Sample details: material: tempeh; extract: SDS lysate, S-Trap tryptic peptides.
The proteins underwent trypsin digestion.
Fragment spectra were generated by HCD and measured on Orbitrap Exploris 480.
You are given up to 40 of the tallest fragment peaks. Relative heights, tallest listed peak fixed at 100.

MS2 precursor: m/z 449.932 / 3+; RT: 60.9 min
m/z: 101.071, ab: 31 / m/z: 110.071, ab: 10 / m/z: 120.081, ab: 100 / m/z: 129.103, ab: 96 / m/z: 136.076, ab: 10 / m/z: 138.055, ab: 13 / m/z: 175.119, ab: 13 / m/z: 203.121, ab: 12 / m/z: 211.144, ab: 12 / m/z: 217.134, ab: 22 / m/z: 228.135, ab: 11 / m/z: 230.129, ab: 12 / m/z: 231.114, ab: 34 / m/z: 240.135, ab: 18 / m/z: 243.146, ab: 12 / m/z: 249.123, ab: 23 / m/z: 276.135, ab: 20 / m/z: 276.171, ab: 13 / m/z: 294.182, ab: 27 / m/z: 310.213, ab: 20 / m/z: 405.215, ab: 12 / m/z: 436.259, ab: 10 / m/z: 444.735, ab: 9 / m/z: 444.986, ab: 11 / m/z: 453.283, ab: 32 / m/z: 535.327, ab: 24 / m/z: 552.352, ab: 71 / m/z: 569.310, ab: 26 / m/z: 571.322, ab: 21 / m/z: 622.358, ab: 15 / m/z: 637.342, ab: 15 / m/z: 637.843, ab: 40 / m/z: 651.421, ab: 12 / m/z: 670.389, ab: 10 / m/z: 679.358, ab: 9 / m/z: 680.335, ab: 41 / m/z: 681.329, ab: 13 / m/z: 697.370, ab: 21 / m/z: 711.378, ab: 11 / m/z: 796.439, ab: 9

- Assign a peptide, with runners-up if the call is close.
  NKPLVVQFQKF (near certain, 99%)

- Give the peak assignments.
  {"120.081": "immonium F", "552.352": "b5", "453.283": "b4", "101.071": "immonium Q", "294.182": "y2", "569.310": "y4", "535.327": "b5-NH3", "697.370": "y5", "310.213": "internal PLV", "276.135": "internal QF", "276.171": "y2-H2O", "211.144": "internal PL", "651.421": "b6", "243.146": "b2", "405.215": "y3-NH3", "228.135": "internal VQ", "436.259": "b4-NH3", "796.439": "y6"}

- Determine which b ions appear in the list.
  b2, b4, b5 and b6.

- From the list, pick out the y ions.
  y2, y4, y5 and y6.

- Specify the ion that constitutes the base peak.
  m/z 120.081 represents immonium F, namely the immonium ion of phenylalanine.